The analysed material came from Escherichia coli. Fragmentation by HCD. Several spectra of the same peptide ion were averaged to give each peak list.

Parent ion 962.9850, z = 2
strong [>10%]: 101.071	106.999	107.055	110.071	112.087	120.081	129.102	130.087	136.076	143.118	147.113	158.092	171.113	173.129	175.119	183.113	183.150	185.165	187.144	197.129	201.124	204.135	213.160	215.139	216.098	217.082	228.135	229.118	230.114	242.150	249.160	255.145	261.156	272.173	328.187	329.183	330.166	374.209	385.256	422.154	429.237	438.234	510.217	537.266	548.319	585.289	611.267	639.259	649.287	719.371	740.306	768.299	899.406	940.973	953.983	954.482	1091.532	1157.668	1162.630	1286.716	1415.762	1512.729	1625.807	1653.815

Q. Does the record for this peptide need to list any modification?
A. Yes, the following: a sodium ion in place of a proton on D5.

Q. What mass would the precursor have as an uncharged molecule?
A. It is 1923.955 Da, since (m/z − 1.00728) × 2 gives that value.

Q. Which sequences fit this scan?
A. VATTDEEPILGQTYLPR + a sodium ion in place of a proton (+21.982 Da) (site open) 99%

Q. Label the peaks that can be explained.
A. 136.076 (immonium Y), 255.145 (y2-NH3), 175.119 (y1), 510.217 (b5), 272.173 (y2), 1157.668 (y10), 171.113 (b2), 740.306 (a7), 954.482 (p-H2O++ 13C), 143.118 (a2), 101.071 (immonium Q), 953.983 (p-H2O++), 768.299 (b7), 639.259 (b6), 1091.532 (b10), 112.087 (immonium R-NH3), 1415.762 (y12), 611.267 (a6), 158.092 (y1-NH3), 1286.716 (y11), 374.209 (YLP internal), 548.319 (y4), 385.256 (y3)

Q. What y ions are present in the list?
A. y1, y2, y3, y4, y10, y11 and y12.

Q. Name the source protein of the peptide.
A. Sulfite reductase [NADPH] hemoprotein beta-component (cysI, P17846), residues 198 to 214.

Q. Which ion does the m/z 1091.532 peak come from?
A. The m/z 1091.532 peak is b10, meaning the first 10 residues (VATTDEEPIL), charge 1+.

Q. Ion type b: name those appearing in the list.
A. b2, b5, b6, b7 and b10.